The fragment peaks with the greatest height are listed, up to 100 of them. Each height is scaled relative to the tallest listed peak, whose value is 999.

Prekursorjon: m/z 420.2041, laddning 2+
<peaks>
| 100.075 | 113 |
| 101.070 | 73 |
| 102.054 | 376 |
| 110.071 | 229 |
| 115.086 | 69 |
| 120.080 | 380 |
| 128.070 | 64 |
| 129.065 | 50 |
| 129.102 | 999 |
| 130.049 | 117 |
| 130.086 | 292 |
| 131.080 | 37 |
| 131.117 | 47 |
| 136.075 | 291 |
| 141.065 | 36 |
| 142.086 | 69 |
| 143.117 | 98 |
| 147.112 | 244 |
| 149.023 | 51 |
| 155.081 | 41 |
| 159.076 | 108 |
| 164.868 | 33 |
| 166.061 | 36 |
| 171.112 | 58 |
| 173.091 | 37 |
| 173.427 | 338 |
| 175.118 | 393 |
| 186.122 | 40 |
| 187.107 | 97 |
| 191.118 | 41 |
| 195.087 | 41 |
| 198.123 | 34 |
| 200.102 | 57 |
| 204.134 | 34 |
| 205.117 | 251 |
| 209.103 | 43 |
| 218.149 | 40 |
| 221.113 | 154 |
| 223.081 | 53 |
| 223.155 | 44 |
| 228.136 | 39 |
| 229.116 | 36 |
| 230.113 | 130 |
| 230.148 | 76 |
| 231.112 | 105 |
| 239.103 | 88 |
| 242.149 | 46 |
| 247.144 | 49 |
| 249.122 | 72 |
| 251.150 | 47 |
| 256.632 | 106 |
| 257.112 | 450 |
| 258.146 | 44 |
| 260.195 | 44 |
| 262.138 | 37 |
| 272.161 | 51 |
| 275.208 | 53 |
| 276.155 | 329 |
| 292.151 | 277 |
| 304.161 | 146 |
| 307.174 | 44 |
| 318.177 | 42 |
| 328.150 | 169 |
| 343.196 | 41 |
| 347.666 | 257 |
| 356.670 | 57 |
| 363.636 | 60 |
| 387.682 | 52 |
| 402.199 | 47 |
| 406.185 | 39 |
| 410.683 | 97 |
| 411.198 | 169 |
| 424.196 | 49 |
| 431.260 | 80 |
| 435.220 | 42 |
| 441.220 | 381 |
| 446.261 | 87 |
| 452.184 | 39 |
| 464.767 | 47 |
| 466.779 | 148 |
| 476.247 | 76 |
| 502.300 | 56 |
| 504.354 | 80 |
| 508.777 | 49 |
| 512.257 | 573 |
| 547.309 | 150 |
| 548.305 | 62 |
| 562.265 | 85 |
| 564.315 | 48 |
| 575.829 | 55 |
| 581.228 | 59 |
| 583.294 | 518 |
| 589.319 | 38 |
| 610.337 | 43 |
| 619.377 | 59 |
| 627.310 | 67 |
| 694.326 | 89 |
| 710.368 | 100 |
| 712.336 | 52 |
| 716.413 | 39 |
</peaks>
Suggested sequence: (fo)-VEAAHER
P(correct): 90%
Calculated mass: 838.3933 Da; Error: +0.4 ppm; Matched intensity: 38%; Cleavages seen: 6 of 6; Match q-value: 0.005; Measured neutral mass: 838.394 Da
Interpreted peaks:
512.257 → y4
583.294 → y5
257.112 → b2
175.118 → y1
441.220 → y3
102.054 → imm(E)
292.151 → y5++
347.666 → y6-H2O++
110.071 → imm(H)
328.150 → b3
411.198 → prec-H2O++
304.161 → y2
100.075 → a1
256.632 → y4++
694.326 → y6-H2O
239.103 → b2-H2O
128.070 → b1
356.670 → y6++
712.336 → y6
424.196 → y3-NH3
229.116 → a2

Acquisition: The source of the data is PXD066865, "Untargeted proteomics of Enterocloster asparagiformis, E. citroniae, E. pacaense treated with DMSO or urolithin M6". The sample: material: cell lysate; treatment: vehicle (DMSO); time: 4 h. For digestion, trypsin was used. The instrument in this experiment was Orbitrap Fusion.